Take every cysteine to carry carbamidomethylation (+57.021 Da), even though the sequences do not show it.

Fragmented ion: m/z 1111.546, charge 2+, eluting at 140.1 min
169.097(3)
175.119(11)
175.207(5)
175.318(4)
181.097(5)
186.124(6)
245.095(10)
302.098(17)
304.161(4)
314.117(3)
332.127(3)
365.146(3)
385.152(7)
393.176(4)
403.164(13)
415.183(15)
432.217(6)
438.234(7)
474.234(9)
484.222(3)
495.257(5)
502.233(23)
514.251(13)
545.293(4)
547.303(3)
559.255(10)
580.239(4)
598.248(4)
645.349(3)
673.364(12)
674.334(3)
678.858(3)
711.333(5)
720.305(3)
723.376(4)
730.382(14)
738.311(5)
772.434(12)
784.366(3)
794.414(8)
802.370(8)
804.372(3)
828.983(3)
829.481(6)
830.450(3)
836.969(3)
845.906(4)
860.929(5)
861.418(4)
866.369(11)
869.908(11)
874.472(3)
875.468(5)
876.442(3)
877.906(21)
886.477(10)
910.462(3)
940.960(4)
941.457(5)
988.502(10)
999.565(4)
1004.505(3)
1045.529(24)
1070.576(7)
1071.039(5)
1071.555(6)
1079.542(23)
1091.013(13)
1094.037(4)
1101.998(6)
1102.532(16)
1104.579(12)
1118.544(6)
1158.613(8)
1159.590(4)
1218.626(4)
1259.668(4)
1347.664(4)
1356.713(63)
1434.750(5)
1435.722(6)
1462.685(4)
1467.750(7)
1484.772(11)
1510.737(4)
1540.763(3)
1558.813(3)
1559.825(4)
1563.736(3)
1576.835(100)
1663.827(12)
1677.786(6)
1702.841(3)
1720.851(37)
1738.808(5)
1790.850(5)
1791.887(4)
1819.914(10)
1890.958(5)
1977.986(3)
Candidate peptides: no reliable match
Neutral mass: 2221.077 Da

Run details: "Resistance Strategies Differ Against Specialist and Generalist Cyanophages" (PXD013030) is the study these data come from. The sample: organism: Synechococcus; treatment: cyanophage infection. Proteolytic enzyme: trypsin. Data were collected with HCD fragmentation on Q Exactive.